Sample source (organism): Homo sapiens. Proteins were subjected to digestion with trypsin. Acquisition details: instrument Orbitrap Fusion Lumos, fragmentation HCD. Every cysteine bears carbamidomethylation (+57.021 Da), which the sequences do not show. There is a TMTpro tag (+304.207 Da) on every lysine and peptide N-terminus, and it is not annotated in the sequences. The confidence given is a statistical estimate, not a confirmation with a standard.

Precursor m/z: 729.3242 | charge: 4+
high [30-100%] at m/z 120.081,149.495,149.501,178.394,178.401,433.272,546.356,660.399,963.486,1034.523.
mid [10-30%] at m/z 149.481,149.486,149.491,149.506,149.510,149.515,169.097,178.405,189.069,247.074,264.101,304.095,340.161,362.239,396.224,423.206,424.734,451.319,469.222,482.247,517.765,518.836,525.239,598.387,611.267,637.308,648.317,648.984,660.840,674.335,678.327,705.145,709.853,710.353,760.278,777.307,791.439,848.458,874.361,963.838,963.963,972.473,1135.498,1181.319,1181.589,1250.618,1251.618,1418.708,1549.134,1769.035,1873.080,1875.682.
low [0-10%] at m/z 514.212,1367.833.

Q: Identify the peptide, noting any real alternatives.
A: GAINMGDAFS[+79.9663]PAPAGNQGPPPMMGMN (99%)

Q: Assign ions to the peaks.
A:
660.399: b4
546.356: b3
120.081: immonium F
433.272: b2
963.486: b7
1034.523: b8
777.307: y7
304.095: y3-NH3
874.361: y8
189.069: int. MG
760.278: y7-NH3
1250.618: b10-H3PO4
1418.708: b12-H3PO4
525.239: int. PAGNQG
611.267: int. PPPMMG
848.458: b6
423.206: int. PPPM
791.439: b5
1181.589: b9
264.101: y2
169.097: int. PA
362.239: b1
247.074: y2-NH3
340.161: int. PAGN
514.212: int. PPMMG